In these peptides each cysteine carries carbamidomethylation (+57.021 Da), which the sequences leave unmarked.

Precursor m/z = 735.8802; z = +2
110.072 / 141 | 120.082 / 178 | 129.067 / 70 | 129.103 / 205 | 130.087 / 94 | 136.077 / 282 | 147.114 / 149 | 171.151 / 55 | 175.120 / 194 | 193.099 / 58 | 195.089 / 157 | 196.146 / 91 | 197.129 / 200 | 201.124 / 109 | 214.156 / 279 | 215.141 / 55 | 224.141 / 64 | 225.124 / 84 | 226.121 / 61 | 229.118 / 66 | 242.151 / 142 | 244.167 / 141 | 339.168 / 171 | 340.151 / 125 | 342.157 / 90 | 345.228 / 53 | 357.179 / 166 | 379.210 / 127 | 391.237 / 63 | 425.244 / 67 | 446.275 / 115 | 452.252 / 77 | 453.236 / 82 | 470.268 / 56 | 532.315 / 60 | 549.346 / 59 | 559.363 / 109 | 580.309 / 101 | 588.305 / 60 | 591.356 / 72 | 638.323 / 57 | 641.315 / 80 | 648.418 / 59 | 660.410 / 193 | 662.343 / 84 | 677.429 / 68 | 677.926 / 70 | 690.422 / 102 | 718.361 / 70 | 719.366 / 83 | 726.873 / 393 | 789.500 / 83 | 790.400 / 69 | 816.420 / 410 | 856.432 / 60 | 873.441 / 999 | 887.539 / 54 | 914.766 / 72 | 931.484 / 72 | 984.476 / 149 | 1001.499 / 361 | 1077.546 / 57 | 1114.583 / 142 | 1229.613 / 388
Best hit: QIDLQGPGPWGFR
Confidence: confident, 99%
Other candidates: nothing close
Mods: none | Elemental formula: C68H99N19O18 | Bonds covered: 9 of 12 | Protein's organism: Homo sapiens | Order not shown by the fragments: Q1-I2, P9-W10, G11-F12
Annotation: [(120.08, "immonium F"), (175.12, "y1"), (201.12, "ID-28 internal"), (214.16, "a2"), (224.14, "b2-18"), (225.12, "b2-17"), (229.12, "ID internal"), (242.15, "b2"), (339.17, "b3-18"), (340.15, "b3-17"), (357.18, "b3"), (379.21, "y3"), (452.25, "b4-18"), (453.24, "b4-17"), (470.27, "b4"), (580.31, "b5-18"), (638.32, "b6-17"), (662.34, "y5"), (719.37, "y6"), (726.87, "prec-18^2"), (816.42, "y7"), (873.44, "y8"), (984.48, "y9-17"), (1001.50, "y9"), (1114.58, "y10"), (1229.61, "y11")]

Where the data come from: The specimen is from Homo sapiens. Fragmentation: HCD.